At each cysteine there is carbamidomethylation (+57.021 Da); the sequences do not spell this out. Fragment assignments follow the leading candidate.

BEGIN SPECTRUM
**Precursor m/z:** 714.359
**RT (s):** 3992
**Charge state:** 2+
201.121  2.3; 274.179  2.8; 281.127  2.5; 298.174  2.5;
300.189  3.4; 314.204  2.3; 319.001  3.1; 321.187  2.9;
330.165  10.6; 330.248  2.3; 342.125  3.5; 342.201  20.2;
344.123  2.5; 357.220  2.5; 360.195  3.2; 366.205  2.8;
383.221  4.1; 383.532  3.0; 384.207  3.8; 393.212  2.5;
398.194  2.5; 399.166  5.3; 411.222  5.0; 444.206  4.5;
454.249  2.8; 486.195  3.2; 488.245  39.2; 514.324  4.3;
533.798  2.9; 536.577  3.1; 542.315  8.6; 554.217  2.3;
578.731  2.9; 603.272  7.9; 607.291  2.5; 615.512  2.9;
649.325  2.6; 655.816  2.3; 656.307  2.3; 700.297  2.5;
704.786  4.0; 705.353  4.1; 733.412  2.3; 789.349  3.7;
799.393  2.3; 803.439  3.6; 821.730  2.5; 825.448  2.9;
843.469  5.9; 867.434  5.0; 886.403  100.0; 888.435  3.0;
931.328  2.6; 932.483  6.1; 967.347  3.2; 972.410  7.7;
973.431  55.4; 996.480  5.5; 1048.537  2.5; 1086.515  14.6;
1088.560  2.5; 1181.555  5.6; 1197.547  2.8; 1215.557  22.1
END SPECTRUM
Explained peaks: 488.245 is y4; 603.272 is y5; 789.349 is y6; 886.403 is y7; 973.431 is y8; 1086.515 is y9; 1215.557 is y10; 342.201 is b3; 542.315 is b5; 825.448 is b7; 1197.547 is y10-H2O; 655.816 is y11-H2O++; 656.307 is y11-NH3++; 314.204 is a3; 514.324 is a5; 705.353 is precursor-H2O++; 201.121 is int LS; 298.174 is int LSP; 330.165 is int ELS; 342.125 is int DPE; 399.166 is int PWD; 486.195 is int SPWD
Likeliest peptide: VIELSPWDPESR
Reliability: 0.99
Modifications: none
Formula: C64H98N16O21
Calculated mass: 1426.7092 Da
Intensity explained: 69%
Order not fixed by the main ion series: V1-I2, P9-R12

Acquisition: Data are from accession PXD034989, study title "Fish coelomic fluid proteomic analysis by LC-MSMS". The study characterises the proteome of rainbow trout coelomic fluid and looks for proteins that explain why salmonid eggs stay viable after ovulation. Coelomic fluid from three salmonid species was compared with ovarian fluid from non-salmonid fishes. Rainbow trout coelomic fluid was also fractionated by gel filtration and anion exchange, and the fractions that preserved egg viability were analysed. Proteins were cut into peptides with trypsin. The spectra were recorded on timsTOF Pro.